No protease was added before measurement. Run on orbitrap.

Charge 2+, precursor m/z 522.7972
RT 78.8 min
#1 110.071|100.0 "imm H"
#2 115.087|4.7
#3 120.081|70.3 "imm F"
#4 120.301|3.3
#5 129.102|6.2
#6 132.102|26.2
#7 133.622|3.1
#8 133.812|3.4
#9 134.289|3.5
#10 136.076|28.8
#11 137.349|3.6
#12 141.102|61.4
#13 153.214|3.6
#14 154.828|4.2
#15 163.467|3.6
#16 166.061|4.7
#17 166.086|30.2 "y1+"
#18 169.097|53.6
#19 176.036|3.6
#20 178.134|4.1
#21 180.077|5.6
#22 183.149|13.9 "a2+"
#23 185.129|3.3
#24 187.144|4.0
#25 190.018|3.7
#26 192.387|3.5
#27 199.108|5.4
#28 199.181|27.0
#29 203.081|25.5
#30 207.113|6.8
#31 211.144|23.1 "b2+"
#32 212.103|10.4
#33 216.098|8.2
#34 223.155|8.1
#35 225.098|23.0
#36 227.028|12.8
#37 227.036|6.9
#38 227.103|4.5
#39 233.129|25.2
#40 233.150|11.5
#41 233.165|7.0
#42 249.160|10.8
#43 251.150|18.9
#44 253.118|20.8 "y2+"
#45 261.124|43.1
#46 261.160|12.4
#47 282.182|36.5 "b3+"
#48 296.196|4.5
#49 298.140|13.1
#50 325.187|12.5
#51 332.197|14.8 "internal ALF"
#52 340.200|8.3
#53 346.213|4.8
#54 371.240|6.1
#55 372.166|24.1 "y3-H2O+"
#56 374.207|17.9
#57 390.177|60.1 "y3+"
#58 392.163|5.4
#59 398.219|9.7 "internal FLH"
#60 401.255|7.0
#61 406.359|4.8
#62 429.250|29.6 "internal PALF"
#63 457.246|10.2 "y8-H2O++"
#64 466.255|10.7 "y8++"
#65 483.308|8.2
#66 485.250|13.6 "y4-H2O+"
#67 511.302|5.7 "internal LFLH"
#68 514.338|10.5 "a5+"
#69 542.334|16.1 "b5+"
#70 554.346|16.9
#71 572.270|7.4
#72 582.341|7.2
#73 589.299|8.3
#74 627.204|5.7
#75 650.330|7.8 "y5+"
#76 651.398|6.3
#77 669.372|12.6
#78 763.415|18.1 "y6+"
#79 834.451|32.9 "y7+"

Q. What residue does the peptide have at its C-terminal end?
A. Residue: phenylalanine (F).

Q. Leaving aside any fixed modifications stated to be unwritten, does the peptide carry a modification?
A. None.

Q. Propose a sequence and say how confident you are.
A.
1. LPALFLHSF [secure]

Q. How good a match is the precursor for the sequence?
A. The expected m/z is 522.7975, making the error -0.5 ppm.

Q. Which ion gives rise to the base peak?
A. The annotation at m/z 110.071 is imm H, which stands for the immonium ion of histidine.

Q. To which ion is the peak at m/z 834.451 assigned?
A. m/z 834.451: y7+, the last 7 residues (ALFLHSF), charge 1+.

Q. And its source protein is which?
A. Leucine-rich repeat serine/threonine-protein kinase 1 (LRRK1, Q38SD2), residues 395 to 403.